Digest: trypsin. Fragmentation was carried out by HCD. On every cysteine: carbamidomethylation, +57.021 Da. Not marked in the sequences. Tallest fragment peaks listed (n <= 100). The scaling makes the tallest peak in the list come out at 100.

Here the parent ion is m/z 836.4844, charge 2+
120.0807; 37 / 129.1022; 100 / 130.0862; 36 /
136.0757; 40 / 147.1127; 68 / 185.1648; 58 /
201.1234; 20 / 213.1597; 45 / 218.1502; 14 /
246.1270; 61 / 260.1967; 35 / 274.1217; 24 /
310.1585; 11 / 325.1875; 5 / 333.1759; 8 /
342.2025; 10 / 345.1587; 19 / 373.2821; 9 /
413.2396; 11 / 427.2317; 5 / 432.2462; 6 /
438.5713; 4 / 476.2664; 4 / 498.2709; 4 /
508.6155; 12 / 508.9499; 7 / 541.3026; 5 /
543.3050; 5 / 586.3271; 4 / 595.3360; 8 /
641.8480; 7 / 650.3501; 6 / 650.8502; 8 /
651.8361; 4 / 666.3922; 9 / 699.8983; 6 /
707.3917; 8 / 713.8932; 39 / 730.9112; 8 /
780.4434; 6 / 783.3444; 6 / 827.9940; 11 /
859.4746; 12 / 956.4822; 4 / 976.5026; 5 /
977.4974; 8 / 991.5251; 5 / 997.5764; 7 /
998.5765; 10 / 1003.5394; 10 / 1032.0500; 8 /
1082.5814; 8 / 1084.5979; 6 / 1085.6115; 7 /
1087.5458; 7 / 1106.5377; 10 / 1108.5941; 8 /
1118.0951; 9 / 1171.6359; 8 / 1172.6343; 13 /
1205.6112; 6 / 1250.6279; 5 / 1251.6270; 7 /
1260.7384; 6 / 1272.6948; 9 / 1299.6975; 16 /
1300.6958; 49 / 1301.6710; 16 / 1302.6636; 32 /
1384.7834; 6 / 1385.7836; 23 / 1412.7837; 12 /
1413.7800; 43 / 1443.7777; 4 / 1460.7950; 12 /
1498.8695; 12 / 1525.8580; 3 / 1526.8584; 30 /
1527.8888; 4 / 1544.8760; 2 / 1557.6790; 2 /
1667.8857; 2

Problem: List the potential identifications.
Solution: LVEAISRDLSSQLLK
Probability correct: 0.99

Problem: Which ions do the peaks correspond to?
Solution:
ion	m/z
y1-H2O	129.1022
y1-NH3	130.0862
y1	147.1127
a2	185.1648
b2	213.1597
y2	260.1967
b3	342.2025
y3	373.2821
b4	413.2396
b11^2+	586.3271
b12^2+	650.3501
b12^2+ 13C	650.8502
b9	997.5764
b10	1084.5979
b11	1171.6359
b12	1299.6975
a13	1384.7834
b13	1412.7837
b14	1525.8580